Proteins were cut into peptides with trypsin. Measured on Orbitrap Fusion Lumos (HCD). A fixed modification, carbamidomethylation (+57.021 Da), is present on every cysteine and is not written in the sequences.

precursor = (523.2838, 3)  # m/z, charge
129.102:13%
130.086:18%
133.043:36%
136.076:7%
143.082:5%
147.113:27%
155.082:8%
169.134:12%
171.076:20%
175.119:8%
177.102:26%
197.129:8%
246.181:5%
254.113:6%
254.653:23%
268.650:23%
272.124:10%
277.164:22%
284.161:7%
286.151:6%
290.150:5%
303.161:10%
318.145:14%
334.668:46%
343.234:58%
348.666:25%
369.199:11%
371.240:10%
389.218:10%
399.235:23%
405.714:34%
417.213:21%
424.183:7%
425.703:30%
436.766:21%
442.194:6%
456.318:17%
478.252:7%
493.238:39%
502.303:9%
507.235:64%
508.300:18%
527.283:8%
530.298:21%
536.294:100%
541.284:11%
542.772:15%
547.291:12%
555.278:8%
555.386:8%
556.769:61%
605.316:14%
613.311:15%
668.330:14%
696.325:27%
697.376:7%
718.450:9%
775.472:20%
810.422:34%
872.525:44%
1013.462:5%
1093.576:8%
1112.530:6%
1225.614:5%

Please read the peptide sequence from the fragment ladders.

From precursor m/z 523.2838 and charge 3+, the neutral mass comes to 1566.830 Da.

y series read C-terminus first; origin at water plus a proton (19.018):
y1 147.113: +128.095 = K
y2 246.181: +99.068 = V
y3 343.234: +97.053 = P
y4 456.318: +113.084 = L/I
y5 555.386: +99.068 = V
y6 718.450: +163.064 = Y
y7 775.472: +57.022 = G
y8 872.525: +97.053 = P
Taking the last y ion from MH+ leaves 695.31 = a gap of unknown composition

b-ion series, N-terminus onward, starting at 1.007 (a proton):
b2 286.151: +285.144 = a gap that could be E + R, or V + W
b3 399.235: +113.084 = L/I
b4 536.294: +137.059 = H
b5 696.325: +160.031 = C(+57.02)
b? 1013.462: +317.137 = a gap that could be M + W
b? 1112.530: +99.068 = V
b? 1225.614: +113.084 = L/I
Last b ion to whole peptide (MH+, less water): 324.21 = a gap of unknown composition

Partial sequence: <gap 285.144>LHCPGYVLPVK. Leu and Ile weigh the same, so both are written L.

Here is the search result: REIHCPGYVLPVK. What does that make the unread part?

Gap 285.144 -> RE (285.144)
Its calculated mass is 1566.834 Da, and the precursor gives 1566.830.

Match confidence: 0.99
Fragment matches: 147.113: y1 +K, 246.181: y2 +V, 343.234: y3 +P, 456.318: y4 +L, 555.386: y5 +V, 718.450: y6 +Y, 775.472: y7 +G, 872.525: y8 +P, 436.766: y8²⁺, 286.151: b2 +RE, 399.235: b3 +I, 536.294: b4 +H, 268.650: b4²⁺, 696.325: b5 +C, 348.666: b5²⁺, 425.703: b7²⁺ +PG, 1013.462: b8 +Y, 507.235: b8²⁺, 1112.530: b9 +V, 556.769: b9²⁺, 1225.614: b10 +L, 613.311: b10²⁺, 129.102: y1-H2O, 130.086: y1-NH3, 371.240: a3, 508.300: a4, 668.330: a5, 155.082: int(PG), 169.134: int(PV-CO), 197.129: int(PV), 318.145: int(PGY), 417.213: int(PGYV), 530.298: int(PGYVL), 133.043: Imm-C(cam), 136.076: Imm-Y